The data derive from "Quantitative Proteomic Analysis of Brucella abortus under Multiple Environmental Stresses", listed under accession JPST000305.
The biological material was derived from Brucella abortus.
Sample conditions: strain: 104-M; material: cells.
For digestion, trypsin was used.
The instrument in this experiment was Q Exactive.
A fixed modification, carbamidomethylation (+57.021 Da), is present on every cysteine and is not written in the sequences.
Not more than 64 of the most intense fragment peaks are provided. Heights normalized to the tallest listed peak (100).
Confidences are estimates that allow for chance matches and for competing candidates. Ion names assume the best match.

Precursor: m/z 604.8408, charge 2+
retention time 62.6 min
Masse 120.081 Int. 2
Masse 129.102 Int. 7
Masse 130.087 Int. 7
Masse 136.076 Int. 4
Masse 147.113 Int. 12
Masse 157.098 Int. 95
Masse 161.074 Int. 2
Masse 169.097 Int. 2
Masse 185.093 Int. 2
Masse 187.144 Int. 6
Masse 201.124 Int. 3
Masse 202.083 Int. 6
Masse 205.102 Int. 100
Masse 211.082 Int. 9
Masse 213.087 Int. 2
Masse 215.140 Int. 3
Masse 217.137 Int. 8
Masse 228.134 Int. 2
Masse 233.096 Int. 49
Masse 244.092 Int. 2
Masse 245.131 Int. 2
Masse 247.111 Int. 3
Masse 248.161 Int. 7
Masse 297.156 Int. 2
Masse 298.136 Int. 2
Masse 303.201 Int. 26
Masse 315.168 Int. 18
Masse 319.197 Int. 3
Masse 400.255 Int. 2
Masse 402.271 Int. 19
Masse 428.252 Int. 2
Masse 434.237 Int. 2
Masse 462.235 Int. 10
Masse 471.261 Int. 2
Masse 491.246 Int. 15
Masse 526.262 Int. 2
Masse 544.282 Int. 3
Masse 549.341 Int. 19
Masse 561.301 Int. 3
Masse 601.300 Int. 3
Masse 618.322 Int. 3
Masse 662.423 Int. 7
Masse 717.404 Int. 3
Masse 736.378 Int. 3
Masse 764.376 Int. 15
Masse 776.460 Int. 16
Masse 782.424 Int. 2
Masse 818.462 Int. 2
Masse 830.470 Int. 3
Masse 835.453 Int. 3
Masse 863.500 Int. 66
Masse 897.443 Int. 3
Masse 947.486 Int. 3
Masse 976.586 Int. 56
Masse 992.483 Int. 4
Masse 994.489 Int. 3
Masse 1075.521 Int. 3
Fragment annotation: 205.102 (a2); 157.098 (VG internal); 863.500 (y8); 976.586 (y9); 233.096 (b2); 303.201 (y3); 402.271 (y4); 549.341 (y5); 315.168 (ISN internal); 776.460 (y7); 147.113 (y1); 462.235 (SNIF internal); 217.137 (MI-CO internal); 129.102 (y1-H2O); 662.423 (y6); 130.087 (y1-NH3); 202.083 (SN internal); 201.124 (IS internal); 428.252 (ISNI internal); 245.131 (MI internal); 120.081 (F immonium); 228.134 (NI internal); 297.156 (ISN-H2O internal)
Leading candidate: TMISNIFVGVK
Conf.: 99%
Modifications: none | Chemical formula: C55H93N13O15S | Mass error: +2.9 ppm | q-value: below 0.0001 | Organism: Brucella abortus | Stretches of unproven order: T1-M2, G9-V10
Another precursor seems to contribute: YFRPAEVETLLGDATK (3+, m/z 603.99): 248.161 (y2); 319.197 (y3); 491.246 (y5); 764.376 (b6); 818.462 (y8); 992.483 (b8)